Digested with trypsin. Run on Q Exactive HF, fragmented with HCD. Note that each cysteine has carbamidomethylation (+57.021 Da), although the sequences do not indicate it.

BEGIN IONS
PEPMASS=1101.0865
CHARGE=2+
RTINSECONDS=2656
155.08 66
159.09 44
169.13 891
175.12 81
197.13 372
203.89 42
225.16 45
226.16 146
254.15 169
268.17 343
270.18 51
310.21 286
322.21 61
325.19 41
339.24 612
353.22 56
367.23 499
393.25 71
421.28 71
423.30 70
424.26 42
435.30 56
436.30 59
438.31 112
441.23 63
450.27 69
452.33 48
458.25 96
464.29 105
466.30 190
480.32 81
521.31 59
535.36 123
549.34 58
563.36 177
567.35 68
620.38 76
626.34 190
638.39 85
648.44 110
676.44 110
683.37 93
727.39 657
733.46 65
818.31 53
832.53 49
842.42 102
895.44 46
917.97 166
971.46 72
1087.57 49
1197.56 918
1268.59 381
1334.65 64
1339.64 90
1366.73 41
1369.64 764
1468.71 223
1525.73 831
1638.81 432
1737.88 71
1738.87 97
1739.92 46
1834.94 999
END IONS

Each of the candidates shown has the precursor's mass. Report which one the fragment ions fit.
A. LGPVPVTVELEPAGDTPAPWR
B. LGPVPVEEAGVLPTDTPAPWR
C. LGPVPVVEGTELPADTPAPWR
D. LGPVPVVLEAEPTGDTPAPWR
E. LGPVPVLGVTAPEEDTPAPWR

E
Matched ions (b and y): 13 for A, 13 for B, 13 for C, 13 for D and 22 for E.

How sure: 0.99
Fragment matches:
internal-GP: 155.08
imm(W): 159.09
internal-PV-CO: 169.13
y1: 175.12
internal-PV: 197.13
internal-GPV: 254.15
b3: 268.17
internal-VLG: 270.18
internal-PVL: 310.21
a4: 339.24
b4: 367.23
internal-PVPV: 393.25
a5: 436.30
y3-NH3: 441.23
y3: 458.25
b5: 464.29
internal-PVLGV: 466.30
a6: 535.36
b6: 563.36
internal-PVLGVT: 567.35
y5: 626.34
a7: 648.44
b7: 676.44
y6: 727.39
b8: 733.46
b9: 832.53
y7: 842.42
y17²⁺: 917.97
y8: 971.46
y10: 1197.56
y11: 1268.59
y12: 1369.64
y13: 1468.71
y14: 1525.73
y15: 1638.81
y16: 1737.88
y16 iso1: 1738.87
y17: 1834.94